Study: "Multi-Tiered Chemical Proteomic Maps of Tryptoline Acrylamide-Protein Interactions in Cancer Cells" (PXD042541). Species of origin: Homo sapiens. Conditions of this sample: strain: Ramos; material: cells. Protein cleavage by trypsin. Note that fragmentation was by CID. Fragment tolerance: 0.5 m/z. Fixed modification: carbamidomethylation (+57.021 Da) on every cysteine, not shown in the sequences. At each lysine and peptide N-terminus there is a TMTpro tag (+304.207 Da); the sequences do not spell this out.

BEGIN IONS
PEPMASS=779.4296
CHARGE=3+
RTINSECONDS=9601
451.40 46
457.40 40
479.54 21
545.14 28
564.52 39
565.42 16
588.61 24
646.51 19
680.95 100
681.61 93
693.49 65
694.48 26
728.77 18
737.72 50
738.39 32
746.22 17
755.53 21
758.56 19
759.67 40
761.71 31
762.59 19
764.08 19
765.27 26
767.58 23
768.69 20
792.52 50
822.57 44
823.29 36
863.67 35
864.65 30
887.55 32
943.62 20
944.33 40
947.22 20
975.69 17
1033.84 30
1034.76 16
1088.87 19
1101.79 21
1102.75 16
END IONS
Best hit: ELVLSELSQGLAVELM[Oxidation]ER
Confidence: almost certain
Calculated mass: 2335.2630 Da; Share of listed intensity explained: 54%; Cleavages seen: 12 of 17; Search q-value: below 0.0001; Protein match: Germinal-center associated nuclear protein (MCM3AP, O60318); Taxon: Homo sapiens
Fragment matches: b10^2+ 680.95, y5 693.49, b11^2+ 737.72, y6 792.52, y3 451.40, b13^2+ 822.57, b4 759.67, y4 564.52, y7 863.67, y9 1033.84, b7^2+ 545.14, y5 isotope 694.48, b3 646.51, b12-18^2+ 764.08, b7 1088.87, b11-18^2+ 728.77, y13^2+ 746.22, b6 975.69, y9 isotope 1034.76, y4 isotope 565.42